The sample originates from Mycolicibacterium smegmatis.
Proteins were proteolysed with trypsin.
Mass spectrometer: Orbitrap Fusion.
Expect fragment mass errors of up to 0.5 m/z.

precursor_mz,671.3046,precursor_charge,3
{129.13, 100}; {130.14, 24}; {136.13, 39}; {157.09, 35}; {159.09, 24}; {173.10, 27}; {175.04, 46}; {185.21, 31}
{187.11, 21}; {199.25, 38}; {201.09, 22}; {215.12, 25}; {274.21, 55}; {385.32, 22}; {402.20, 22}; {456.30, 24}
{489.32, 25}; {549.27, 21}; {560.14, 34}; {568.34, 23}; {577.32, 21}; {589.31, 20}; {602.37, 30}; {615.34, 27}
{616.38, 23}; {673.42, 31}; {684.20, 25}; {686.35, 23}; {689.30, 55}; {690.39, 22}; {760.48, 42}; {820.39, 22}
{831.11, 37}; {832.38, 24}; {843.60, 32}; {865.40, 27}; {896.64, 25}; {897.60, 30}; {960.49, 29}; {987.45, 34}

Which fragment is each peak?
  129.13 b2
  136.13 imm. Y
  157.09 y1-H2O
  159.09 imm. W
  173.10 b4++
  175.04 y1
  489.32 y3
  560.14 y4
  689.30 y5
  690.39 y5 iso1
  760.48 y6
  960.49 y8

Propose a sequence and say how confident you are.
AGSETDYGSAIEAAEAWQR
Match confidence: high, 99%
Also possible: none found

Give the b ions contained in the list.
b2 and b4.

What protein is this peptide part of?
Phosphoribosyl isomerase A (priA, I7G8S0), residues 43 to 61.